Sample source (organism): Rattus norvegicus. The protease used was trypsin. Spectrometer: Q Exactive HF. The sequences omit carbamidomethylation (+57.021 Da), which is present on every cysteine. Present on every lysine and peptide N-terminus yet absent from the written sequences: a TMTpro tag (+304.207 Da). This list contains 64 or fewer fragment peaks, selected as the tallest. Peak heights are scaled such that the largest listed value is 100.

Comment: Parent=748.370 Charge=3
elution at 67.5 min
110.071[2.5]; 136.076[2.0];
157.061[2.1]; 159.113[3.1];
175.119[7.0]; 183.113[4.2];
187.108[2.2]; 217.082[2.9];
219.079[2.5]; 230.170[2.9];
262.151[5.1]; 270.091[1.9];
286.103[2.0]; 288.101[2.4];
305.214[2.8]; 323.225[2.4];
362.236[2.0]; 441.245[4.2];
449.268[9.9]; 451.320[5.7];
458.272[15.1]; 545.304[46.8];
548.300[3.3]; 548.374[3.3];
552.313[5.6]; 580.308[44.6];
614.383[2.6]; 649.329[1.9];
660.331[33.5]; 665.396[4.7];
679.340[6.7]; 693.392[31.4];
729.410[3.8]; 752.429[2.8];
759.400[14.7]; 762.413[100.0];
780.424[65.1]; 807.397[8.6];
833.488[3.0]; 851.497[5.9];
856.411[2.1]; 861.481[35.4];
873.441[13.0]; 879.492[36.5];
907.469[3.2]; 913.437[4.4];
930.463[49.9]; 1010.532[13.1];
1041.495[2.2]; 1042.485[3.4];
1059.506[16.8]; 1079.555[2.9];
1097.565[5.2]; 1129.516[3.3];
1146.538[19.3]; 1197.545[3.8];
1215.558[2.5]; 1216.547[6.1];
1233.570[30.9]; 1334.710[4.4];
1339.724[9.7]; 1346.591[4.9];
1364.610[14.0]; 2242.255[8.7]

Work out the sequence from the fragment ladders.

A neutral mass of 2242.088 Da follows from the precursor at m/z 748.370 with charge 3+.

y-ion series, C-terminus onward, starting at 19.018 (water plus a proton):
y1 175.119: +156.101 = R
y2 262.151: +87.032 = S
y4 458.272: +196.121 = a gap that may be P + V (this step gives no order)
y5 545.304: +87.032 = S
y6 660.331: +115.027 = D
y7 759.400: +99.069 = V
y8 873.441: +114.041 = N
y9 930.463: +57.022 = G
y10 1059.506: +129.043 = E
y11 1146.538: +87.032 = S
y12 1233.570: +87.032 = S
y13 1364.610: +131.040 = M
MH+ - last y ion: 878.49 = an unresolved gap

Starting from a proton (1.007), the b series reads from the N-terminus:
b1 362.236: +361.229 = G with the terminal +304.21
b2 449.268: +87.032 = S
b3 580.308: +131.040 = M
b4 693.392: +113.084 = L/I
b5 780.424: +87.032 = S
b6 879.492: +99.068 = V
b7 1010.532: +131.040 = M
b8 1097.565: +87.033 = S

What the steps support is GSMLSVMSSEGNVDS{196.121}SR; they leave the rest open. L = Leu or Ile.

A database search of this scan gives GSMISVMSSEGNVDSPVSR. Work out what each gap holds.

Gap 196.121 -> PV (196.121)
The peptide's calculated mass is 2242.089 Da.

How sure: firm
Assignments:
mz,ion
175.12,y1
262.15,y2
458.27,y4
545.30,y5
660.33,y6
759.40,y7
873.44,y8
930.46,y9
1059.51,y10
1146.54,y11
1233.57,y12
1364.61,y13
362.24,b1
449.27,b2
580.31,b3
693.39,b4
780.42,b5
879.49,b6
1010.53,b7
1097.57,b8
441.25,y4-NH3
856.41,y8-NH3
913.44,y9-NH3
1041.50,y10-H2O
1042.49,y10-NH3
1129.52,y11-NH3
1215.56,y12-H2O
1216.55,y12-NH3
1346.59,y13-H2O
762.41,b5-H2O
861.48,b6-H2O
1079.56,b8-H2O
552.31,a3
665.40,a4
752.43,a5
851.50,a6
159.11,int. SV-CO
187.11,int. SV
217.08,int. SE
219.08,int. SM
305.21,whole tag